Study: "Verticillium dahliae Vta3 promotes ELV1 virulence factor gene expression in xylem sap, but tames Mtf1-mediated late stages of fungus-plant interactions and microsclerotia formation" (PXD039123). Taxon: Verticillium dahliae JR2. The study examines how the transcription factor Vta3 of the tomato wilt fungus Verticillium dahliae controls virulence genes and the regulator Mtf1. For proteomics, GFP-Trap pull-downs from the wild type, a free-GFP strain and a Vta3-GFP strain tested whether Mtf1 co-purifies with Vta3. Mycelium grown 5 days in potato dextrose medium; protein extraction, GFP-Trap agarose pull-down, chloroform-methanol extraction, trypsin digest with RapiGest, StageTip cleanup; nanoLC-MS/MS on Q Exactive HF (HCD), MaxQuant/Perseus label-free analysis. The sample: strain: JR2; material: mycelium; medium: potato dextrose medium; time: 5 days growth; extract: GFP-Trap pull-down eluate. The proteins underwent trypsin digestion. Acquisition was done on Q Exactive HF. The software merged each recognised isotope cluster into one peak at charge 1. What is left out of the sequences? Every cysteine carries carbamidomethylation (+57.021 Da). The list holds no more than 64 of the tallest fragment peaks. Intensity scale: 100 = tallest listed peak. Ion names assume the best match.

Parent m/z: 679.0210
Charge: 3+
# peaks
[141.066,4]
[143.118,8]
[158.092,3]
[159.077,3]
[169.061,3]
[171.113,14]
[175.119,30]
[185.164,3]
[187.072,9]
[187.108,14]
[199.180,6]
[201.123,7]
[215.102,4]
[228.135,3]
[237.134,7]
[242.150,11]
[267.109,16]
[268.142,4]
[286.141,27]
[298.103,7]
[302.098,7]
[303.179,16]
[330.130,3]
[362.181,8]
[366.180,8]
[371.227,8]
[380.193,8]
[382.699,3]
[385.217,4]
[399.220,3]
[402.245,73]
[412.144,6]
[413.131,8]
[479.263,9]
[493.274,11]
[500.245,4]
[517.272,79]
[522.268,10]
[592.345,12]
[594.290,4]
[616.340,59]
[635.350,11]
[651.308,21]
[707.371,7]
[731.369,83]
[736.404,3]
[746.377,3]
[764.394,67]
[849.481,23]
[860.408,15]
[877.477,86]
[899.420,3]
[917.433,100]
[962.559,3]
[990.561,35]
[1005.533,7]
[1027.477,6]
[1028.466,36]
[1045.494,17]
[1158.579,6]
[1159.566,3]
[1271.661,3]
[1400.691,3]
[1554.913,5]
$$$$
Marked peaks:
175.12  y1 +R
303.18  y2 +Q
402.25  y3 +V
517.27  y4 +D
616.34  y5 +V
731.37  y6 +D
860.41  y7 +E
917.43  y8 +G
1045.49  y9 +Q
1158.58  y10 +L
1271.66  y11 +L
1400.69  y12 +E
171.11  b2 +IG
286.14  b3 +D
399.22  b4 +I
635.35  b6 +VH
764.39  b7 +E
382.70  b7^2
877.48  b8 +L
990.56  b9 +L
158.09  y1-NH3
385.22  y3-NH3
500.25  y4-NH3
899.42  y8-H2O
1027.48  y9-H2O
1028.47  y9-NH3
746.38  b7-H2O
143.12  a2
371.23  a4
736.40  a7
849.48  a8
159.08  int GE-CO
169.06  int GE-H2O
187.07  int GE
187.11  int DV-CO
215.10  int DV
228.14  int VQ
237.13  int VH
242.15  int LQ
267.11  int HE
302.10  int GED
330.13  int DVD
362.18  int HEL-H2O
366.18  int VHE
380.19  int HEL
479.26  int IVHE
493.27  int HELL
ID: IGDIVHELLQGEDVDVQR (99%)
PTMs: none
Chemical formula: C87H143N25O31
Monoisotopic mass: 2034.0382 Da
Precursor mass error: +1.5 ppm
Bond coverage: 15 of 17
Precursor neutral mass: 2034.041 Da